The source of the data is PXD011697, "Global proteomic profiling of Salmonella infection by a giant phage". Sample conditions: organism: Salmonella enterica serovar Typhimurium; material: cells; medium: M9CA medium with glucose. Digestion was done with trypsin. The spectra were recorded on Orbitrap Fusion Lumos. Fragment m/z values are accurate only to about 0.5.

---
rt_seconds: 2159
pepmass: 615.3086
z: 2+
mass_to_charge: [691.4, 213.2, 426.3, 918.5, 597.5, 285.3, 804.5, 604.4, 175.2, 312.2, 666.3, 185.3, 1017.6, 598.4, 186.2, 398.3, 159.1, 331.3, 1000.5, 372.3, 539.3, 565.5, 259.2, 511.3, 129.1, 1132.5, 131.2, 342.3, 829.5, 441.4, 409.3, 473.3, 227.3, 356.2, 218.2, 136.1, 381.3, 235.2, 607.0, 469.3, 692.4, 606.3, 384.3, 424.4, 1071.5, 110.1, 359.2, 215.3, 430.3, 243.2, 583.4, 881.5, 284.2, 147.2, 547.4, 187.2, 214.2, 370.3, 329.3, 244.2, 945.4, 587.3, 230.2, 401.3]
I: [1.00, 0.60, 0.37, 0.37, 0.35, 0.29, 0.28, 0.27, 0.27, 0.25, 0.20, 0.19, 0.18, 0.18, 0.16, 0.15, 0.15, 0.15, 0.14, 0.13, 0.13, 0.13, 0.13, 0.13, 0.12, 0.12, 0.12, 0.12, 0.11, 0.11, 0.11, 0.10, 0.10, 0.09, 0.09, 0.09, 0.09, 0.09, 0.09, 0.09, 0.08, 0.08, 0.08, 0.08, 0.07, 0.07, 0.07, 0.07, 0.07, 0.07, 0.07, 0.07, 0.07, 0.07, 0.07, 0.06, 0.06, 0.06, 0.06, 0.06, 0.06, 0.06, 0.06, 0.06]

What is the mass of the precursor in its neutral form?
1228.603 Da, where the mass equals 2 times (m/z − 1.00728).

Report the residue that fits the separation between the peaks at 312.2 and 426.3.
The residue matching the gap of 114.1 is asparagine (N), residue mass 114.0.

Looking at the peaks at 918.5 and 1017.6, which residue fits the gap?
The match is valine (V): gap 99.1, residue mass 99.1.

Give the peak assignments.
175.2 is y1 +R, 359.2 is y3 +PS, 547.4 is y5 +TS, 604.4 is y6 +G, 691.4 is y7 +S, 804.5 is y8 +I, 918.5 is y9 +N, 1017.6 is y10 +V, 1132.5 is y11 +D, 213.2 is b2 +PD, 312.2 is b3 +V, 426.3 is b4 +N, 539.3 is b5 +I, 587.3 is y6-NH3, 409.3 is b4-NH3, 666.3 is b7-NH3, 185.3 is a2, 284.2 is a3, 398.3 is a4, 511.3 is a5, 606.3 is precursor-H2O(2+), 692.4 is y7 iso1

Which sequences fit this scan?
1. PDVNISGTSPSR [confident]

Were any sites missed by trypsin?
Missed cleavages: none.

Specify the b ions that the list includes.
b2, b3, b4 and b5.

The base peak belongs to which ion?
The signal at m/z 691.4 is annotated y7: the last 7 residues (SGTSPSR), charge 1+.